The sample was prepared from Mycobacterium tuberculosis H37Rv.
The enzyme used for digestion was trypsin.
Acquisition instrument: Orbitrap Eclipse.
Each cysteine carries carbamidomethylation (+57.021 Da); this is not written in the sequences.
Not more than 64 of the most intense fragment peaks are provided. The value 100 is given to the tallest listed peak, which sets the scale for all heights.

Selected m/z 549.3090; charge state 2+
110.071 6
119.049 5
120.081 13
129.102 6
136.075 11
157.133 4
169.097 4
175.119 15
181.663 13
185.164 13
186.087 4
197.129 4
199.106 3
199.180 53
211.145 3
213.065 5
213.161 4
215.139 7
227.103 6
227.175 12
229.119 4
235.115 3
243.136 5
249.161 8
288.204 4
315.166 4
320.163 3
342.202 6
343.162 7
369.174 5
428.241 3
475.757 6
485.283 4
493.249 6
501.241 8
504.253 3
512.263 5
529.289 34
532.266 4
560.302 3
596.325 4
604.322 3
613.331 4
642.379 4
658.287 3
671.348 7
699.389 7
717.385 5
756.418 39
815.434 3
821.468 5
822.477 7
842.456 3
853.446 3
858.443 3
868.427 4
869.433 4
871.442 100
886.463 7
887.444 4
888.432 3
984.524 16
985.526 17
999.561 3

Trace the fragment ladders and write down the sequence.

The precursor m/z of 549.3090 at charge 2+ translates to a neutral mass of 1096.603 Da.

We read the y series from the C-terminus, starting from water plus a proton (19.018):
y1 175.119: +156.101 = R
y? 529.289: +354.170 = a gap that this step does not resolve
y? 642.379: +113.090 = L/I
y? 699.389: +57.010 = G
y? 756.418: +57.029 = G
y? 871.442: +115.024 = D
y? 984.524: +113.082 = L/I
Mass difference, last y ion to MH+: 113.09 = L/I

b series | from N-terminus | start H+ (1.007):
b2 227.175: +226.168 = a mass that would fit L/I + L/I
b3 342.202: +115.027 = D

From these steps alone: LLDGGL[354.170]R. Any L could be I.

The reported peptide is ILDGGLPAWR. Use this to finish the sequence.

- PAW: calculated 354.169, observed 354.170
The whole peptide comes to 1096.603 Da, against 1096.603 measured.

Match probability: 0.99
Matched peaks:
y1	175.119
y4	529.289
y5	642.379
y6	699.389
y7	756.418
y8	871.442
y9	984.524
b2	227.175
b3	342.202
y4-NH3	512.263
a2	199.180
int(PA)	169.097
int(LP)	211.145
int(LD)	229.119
int(LDGG)	343.162
y9 isotope	985.526